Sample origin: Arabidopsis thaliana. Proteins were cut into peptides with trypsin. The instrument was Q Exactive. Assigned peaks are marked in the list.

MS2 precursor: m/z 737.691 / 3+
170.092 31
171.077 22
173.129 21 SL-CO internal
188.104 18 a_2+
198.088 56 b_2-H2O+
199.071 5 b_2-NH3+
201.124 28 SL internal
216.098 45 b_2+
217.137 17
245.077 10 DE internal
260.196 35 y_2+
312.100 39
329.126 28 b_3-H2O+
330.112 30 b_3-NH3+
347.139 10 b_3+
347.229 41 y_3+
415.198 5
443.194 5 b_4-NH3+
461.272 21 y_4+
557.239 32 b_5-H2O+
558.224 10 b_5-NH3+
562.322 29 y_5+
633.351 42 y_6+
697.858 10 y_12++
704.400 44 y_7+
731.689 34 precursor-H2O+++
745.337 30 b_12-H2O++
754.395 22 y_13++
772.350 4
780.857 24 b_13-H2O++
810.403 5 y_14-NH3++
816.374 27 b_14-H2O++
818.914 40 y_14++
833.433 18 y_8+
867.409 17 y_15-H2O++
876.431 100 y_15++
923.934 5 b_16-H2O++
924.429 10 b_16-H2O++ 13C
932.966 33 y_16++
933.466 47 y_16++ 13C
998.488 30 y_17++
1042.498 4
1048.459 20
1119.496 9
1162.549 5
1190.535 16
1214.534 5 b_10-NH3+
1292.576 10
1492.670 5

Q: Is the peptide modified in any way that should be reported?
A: No modification to report.

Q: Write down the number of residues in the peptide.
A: Residues: 19.

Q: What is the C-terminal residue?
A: Lysine (K)

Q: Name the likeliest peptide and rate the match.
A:
  QSMLDEIEREFEAATNSLK (prob. 99%)

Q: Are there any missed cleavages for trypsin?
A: No cut occurred after R9, so the count is 1.

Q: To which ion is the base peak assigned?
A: m/z 876.431 = y_15++; the last 15 residues (DEIEREFEAATNSLK), charge 2+.

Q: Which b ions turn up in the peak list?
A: b2 and b3.

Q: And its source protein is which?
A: TSA1-like protein (NAI2, Q9LSB4), residues 341 to 359; the same sequence is also encoded elsewhere (other genes: 2).